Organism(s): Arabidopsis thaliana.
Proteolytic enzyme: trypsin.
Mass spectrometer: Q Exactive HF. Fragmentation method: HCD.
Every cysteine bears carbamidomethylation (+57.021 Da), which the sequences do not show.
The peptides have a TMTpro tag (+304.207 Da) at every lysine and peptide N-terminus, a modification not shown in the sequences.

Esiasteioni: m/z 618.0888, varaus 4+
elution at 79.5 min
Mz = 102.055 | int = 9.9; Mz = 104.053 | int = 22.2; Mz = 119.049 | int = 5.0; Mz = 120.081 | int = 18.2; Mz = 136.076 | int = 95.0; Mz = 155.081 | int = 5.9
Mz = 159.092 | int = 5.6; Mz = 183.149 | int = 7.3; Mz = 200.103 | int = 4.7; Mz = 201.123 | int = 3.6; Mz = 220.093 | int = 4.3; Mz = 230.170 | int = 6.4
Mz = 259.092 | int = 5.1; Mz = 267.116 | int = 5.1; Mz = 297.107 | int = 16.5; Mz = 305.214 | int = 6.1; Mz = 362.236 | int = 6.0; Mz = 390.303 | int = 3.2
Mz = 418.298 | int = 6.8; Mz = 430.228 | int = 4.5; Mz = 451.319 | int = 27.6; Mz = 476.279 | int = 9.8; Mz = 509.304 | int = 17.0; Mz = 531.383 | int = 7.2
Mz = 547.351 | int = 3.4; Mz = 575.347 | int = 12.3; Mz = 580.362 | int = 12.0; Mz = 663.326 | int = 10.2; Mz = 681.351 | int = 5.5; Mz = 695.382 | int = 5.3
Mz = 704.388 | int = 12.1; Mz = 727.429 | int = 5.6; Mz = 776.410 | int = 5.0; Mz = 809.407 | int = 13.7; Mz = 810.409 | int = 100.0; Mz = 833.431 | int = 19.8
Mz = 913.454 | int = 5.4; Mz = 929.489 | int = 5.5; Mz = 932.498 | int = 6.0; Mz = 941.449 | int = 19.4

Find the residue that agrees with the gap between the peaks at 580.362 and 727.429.
gap=147.067; residue=phenylalanine (F); residue mass=147.068

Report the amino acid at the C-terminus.
K, that is, lysine.

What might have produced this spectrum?
  NGVEEVLDLGPLSDFEK (almost certain, 99%)

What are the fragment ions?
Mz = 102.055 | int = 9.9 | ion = immonium E; Mz = 104.053 | int = 22.2 | ion = n/a; Mz = 119.049 | int = 5.0 | ion = n/a; Mz = 120.081 | int = 18.2 | ion = immonium F; Mz = 136.076 | int = 95.0 | ion = n/a; Mz = 155.081 | int = 5.9 | ion = n/a
Mz = 159.092 | int = 5.6 | ion = n/a; Mz = 183.149 | int = 7.3 | ion = n/a; Mz = 200.103 | int = 4.7 | ion = n/a; Mz = 201.123 | int = 3.6 | ion = n/a; Mz = 220.093 | int = 4.3 | ion = n/a; Mz = 230.170 | int = 6.4 | ion = n/a
Mz = 259.092 | int = 5.1 | ion = n/a; Mz = 267.116 | int = 5.1 | ion = n/a; Mz = 297.107 | int = 16.5 | ion = n/a; Mz = 305.214 | int = 6.1 | ion = tag ion; Mz = 362.236 | int = 6.0 | ion = n/a; Mz = 390.303 | int = 3.2 | ion = n/a
Mz = 418.298 | int = 6.8 | ion = n/a; Mz = 430.228 | int = 4.5 | ion = n/a; Mz = 451.319 | int = 27.6 | ion = y1; Mz = 476.279 | int = 9.8 | ion = b2; Mz = 509.304 | int = 17.0 | ion = n/a; Mz = 531.383 | int = 7.2 | ion = n/a
Mz = 547.351 | int = 3.4 | ion = a3; Mz = 575.347 | int = 12.3 | ion = b3; Mz = 580.362 | int = 12.0 | ion = y2; Mz = 663.326 | int = 10.2 | ion = n/a; Mz = 681.351 | int = 5.5 | ion = n/a; Mz = 695.382 | int = 5.3 | ion = n/a
Mz = 704.388 | int = 12.1 | ion = b4; Mz = 727.429 | int = 5.6 | ion = y3; Mz = 776.410 | int = 5.0 | ion = n/a; Mz = 809.407 | int = 13.7 | ion = n/a; Mz = 810.409 | int = 100.0 | ion = n/a; Mz = 833.431 | int = 19.8 | ion = b5
Mz = 913.454 | int = 5.4 | ion = n/a; Mz = 929.489 | int = 5.5 | ion = y5; Mz = 932.498 | int = 6.0 | ion = b6; Mz = 941.449 | int = 19.4 | ion = n/a

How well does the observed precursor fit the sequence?
With a calculated m/z of 618.0897, the error comes to -1.4 ppm.

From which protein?
Malate dehydrogenase 1, mitochondrial (At1g53240, Q9ZP06), residues 302 to 318 (shared; other genes: 6).